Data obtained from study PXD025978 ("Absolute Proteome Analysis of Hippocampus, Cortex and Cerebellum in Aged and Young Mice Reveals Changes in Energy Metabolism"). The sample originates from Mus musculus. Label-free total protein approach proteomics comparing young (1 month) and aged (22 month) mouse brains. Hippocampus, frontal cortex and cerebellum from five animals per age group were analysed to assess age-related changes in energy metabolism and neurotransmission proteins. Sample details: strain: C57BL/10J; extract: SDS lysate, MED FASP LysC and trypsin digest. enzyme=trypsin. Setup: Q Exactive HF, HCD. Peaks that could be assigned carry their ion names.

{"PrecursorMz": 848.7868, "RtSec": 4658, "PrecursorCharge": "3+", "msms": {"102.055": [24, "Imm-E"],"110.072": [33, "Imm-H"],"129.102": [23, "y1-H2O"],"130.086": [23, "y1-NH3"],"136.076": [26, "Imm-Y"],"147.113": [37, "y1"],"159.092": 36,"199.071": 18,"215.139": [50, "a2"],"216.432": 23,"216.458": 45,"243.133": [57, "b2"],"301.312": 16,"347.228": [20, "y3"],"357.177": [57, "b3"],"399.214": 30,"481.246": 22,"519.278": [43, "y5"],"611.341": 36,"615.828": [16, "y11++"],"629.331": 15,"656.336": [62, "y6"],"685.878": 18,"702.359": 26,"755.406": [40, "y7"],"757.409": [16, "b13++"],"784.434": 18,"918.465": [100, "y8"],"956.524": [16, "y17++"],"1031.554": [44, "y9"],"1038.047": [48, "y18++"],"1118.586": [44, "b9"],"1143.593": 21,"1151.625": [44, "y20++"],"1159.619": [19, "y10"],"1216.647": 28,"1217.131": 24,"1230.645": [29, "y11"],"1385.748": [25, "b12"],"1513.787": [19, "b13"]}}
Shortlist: {"IENIYIRSEPVAQIYVHGDSLK": "99%"}
Monoisotopic mass: 2543.3384 Da
Matched intensity: 71%
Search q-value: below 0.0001
Protein's organism: Mus musculus
Observed mass: 2543.339 Da
Order taken from the database: I1-E2, I6-E9, P10-V11, G18-D19, S20-L21